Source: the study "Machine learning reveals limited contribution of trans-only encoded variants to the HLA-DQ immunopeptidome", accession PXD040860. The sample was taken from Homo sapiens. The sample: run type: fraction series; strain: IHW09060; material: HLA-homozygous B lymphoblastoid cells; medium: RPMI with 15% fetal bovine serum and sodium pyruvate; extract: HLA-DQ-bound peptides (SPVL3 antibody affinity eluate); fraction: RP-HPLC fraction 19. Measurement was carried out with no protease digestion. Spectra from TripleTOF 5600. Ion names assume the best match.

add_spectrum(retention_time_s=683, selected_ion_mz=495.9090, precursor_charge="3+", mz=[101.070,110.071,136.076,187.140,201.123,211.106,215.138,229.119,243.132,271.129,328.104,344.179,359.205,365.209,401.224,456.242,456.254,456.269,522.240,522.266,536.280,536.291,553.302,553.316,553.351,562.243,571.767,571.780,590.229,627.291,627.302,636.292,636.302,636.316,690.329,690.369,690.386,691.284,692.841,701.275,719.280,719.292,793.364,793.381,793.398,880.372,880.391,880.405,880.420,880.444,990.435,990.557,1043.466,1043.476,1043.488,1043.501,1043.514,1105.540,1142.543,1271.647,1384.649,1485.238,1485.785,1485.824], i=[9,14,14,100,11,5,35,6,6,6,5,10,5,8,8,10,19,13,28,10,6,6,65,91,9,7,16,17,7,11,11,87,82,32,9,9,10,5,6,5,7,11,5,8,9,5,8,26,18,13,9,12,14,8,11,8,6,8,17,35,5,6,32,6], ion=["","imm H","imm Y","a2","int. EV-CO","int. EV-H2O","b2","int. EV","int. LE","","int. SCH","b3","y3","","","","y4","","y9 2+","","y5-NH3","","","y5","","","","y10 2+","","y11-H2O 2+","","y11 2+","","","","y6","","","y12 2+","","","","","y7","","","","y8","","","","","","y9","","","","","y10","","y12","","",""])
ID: TLEVYSCHPPRSP (confident)
Molecular formula: C65H100N18O20S
Calculated monoisotopic mass: 1484.7082 Da
Error: -2.0 ppm
Explained intensity: 50%
Bond coverage: 10 of 12
Protein's organism: Homo sapiens
Residues whose order the peaks leave open: R11-P13